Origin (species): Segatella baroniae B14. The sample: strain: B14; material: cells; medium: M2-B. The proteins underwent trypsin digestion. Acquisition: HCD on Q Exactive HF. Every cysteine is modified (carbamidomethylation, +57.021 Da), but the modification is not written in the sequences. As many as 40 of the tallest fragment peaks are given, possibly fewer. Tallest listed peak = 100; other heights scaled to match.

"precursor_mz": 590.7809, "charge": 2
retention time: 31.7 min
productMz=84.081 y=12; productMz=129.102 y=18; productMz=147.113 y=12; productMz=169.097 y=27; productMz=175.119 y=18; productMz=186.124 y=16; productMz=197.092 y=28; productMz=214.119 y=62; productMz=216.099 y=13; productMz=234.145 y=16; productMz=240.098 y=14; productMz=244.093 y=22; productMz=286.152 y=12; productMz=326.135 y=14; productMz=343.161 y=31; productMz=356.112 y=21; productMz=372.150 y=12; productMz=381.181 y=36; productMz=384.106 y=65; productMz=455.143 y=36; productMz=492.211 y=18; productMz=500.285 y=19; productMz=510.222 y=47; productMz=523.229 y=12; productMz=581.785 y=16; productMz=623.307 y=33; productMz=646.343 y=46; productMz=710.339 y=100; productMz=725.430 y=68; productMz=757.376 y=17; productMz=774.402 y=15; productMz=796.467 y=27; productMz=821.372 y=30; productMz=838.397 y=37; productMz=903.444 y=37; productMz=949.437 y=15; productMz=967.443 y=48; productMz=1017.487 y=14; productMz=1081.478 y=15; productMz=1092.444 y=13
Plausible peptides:
#1 VNEQSLEM[Oxidation]SK, almost certain
Chemical formula: C47H81N13O20S; Calculated mass: 1179.5442 Da; Intensity explained: 67%; Organism: Segatella baroniae; Neutral mass: 1179.547 Da
Ions assigned: 84.081 immonium K-NH3, 129.102 y1-H2O, 147.113 y1, 186.124 a2, 197.092 b2-NH3, 214.119 b2, 216.099 internal QS, 234.145 y2, 244.093 internal NE, 326.135 b3-NH3, 343.161 b3, 372.150 internal NEQ, 381.181 y3, 492.211 y4-H2O, 510.222 y4, 623.307 y5, 646.343 y6-CH4SO, 710.339 y6, 774.402 y7-CH4SO, 821.372 y7-NH3, 838.397 y7, 903.444 y8-CH4SO, 949.437 y8-H2O, 967.443 y8, 1017.487 y9-CH4SO, 1081.478 y9